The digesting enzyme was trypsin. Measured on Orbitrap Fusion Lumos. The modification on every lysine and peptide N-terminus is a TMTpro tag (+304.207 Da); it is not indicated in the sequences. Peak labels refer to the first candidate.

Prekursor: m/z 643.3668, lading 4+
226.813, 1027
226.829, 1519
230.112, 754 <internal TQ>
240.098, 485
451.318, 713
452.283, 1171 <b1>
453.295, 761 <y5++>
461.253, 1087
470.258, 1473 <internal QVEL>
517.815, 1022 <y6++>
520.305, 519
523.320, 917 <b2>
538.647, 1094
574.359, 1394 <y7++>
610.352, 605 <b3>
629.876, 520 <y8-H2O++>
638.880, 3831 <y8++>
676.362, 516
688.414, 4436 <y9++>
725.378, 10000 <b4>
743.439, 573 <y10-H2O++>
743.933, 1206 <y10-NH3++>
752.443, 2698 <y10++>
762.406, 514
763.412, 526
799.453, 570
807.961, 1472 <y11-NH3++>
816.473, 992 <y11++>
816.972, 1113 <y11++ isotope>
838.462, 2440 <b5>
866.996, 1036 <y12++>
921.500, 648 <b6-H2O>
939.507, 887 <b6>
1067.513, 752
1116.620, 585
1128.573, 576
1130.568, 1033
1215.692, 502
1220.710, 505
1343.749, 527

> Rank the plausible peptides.
FASDITQQVELEQAVKR, probability 99%

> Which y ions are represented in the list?
y5, y6, y7, y8, y9, y10, y11 and y12.